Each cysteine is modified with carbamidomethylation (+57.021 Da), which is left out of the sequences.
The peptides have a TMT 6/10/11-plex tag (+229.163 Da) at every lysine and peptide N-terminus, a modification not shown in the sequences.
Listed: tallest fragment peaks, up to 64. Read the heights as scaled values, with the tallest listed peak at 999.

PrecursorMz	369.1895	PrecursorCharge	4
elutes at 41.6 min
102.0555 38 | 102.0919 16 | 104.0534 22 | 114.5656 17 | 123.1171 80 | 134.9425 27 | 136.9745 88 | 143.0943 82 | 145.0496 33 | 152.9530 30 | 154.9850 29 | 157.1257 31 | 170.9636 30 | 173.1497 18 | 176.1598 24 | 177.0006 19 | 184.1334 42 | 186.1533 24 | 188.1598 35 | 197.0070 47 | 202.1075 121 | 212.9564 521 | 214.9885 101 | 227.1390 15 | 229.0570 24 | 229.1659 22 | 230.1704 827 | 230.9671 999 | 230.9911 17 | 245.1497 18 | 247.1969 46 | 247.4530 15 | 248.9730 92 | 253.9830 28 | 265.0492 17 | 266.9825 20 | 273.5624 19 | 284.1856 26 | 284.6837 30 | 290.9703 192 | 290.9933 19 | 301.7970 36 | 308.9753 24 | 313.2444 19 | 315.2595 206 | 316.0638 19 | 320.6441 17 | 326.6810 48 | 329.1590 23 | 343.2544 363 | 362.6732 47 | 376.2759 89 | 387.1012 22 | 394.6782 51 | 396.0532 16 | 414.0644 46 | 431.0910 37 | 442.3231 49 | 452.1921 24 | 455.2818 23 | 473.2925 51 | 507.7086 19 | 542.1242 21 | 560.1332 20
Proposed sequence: LVEDMENK plus a calcium ion in place of two protons (+37.947 Da), site not determined
Reliability: 90%
Organism: Mus musculus
Fragment annotation: 376.2759 (y1), 329.1590 (y3++), 394.6782 (y4++), 452.1921 (y5++), 343.2544 (b1), 442.3231 (b2), 473.2925 (y2-NH3), 320.6441 (y3-NH3++), 507.7086 (y6-H2O++), 315.2595 (a1), 102.0555 (imm(E)), 104.0534 (imm(M)), 230.1704 (whole tag)

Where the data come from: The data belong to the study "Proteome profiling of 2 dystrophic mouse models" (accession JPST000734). Derived from Mus musculus. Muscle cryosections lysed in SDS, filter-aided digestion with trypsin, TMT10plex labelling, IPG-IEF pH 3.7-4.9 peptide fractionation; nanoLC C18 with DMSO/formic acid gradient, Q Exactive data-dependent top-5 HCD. Recorded for this sample: strain: C57BL/6 background; material: tibialis anterior muscle; health: mixed: healthy and Duchenne muscular dystrophy models; multiplexed genotypes: wild type, mdx, mdx52 (3 mice each); fraction: IEF fraction 28. The protein sample was treated with trypsin for digestion. Spectra were recorded on Q Exactive using HCD fragmentation.